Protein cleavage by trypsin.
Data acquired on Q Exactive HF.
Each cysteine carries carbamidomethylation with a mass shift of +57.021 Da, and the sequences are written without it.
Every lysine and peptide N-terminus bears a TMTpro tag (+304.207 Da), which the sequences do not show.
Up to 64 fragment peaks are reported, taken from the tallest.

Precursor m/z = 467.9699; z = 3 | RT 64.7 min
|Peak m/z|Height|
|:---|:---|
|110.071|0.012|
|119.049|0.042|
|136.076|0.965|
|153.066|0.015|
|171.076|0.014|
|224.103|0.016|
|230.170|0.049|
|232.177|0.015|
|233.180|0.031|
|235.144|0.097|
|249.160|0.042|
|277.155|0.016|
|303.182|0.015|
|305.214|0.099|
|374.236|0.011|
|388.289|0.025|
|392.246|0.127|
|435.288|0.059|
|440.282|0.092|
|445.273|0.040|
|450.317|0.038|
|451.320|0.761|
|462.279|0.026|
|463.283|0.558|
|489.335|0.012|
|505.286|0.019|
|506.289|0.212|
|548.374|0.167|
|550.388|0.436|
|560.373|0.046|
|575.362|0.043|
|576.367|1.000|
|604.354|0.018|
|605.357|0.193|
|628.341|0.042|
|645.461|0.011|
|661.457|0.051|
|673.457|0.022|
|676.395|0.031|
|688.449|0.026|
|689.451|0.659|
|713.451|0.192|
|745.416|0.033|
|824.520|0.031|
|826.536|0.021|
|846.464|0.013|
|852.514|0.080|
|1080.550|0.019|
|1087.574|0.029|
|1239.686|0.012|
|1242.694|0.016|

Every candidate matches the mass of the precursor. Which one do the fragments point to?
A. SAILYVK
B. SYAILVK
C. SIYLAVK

Select A (SAILYVK). Matched b and y ions: 9 for A, 4 for B and 4 for C.

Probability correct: 0.99
Labelled peaks: 136.076 = Imm-Y; 249.160 = int(LY-CO); 277.155 = int(LY); 305.214 = intact tag; 392.246 = b1; 435.288 = a2; 445.273 = b2-H2O; 451.320 = y1; 463.283 = b2; 548.374 = a3; 550.388 = y2; 576.367 = b3; 661.457 = a4; 689.451 = b4; 713.451 = y3; 824.520 = a5; 826.536 = y4; 852.514 = b5